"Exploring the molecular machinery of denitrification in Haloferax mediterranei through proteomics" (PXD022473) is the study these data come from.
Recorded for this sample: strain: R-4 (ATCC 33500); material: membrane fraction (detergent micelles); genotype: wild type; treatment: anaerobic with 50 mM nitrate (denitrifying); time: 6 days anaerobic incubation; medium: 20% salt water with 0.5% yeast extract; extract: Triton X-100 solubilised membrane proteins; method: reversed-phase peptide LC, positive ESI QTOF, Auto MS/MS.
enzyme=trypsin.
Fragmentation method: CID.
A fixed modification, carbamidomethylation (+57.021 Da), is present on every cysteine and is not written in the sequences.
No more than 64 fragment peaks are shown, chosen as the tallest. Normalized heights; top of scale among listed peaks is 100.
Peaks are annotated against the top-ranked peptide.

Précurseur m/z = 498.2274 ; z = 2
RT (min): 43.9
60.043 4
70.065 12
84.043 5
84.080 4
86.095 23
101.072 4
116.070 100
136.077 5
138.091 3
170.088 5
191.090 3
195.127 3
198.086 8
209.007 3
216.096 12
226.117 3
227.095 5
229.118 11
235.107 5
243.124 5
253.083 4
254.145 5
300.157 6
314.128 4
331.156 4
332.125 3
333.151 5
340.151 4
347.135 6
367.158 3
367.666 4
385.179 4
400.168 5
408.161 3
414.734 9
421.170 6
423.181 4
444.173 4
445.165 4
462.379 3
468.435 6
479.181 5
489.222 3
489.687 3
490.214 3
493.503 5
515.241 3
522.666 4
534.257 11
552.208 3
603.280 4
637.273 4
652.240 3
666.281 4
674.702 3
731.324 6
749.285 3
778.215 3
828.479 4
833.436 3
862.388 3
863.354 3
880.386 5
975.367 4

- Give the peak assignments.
  y1+ (116.070) | y3+ (331.156) | b2+ (229.118) | b3+ (300.157) | b5+ (534.257) | b8+ (880.386) | y2-H2O+ (226.117) | y3-NH3+ (314.128) | b8-H2O+ (862.388) | b8-NH3+ (863.354) | parent-H2O++ (489.222) | int SQ-H2O (198.086) | int SQ (216.096) | int AY (235.107) | int MSQ (347.135) | int DAYA (421.170) | imm. S (60.043) | imm. P (70.065) | imm. Q-NH3 (84.043) | imm. L/I (86.095) | imm. Q (101.072) | imm. Y (136.077)

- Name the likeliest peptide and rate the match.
  - IDAYAMSQP - 0.90

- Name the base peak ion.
  Peak at m/z 116.070, assigned y1+: the last residue (P), charge 1+.

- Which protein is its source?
  ABC-type dipeptide/oligopeptide/nickel transport system, substrate binding protein (dppA, I3R7C1), residues 533 to 541.

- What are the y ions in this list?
  y1 and y3.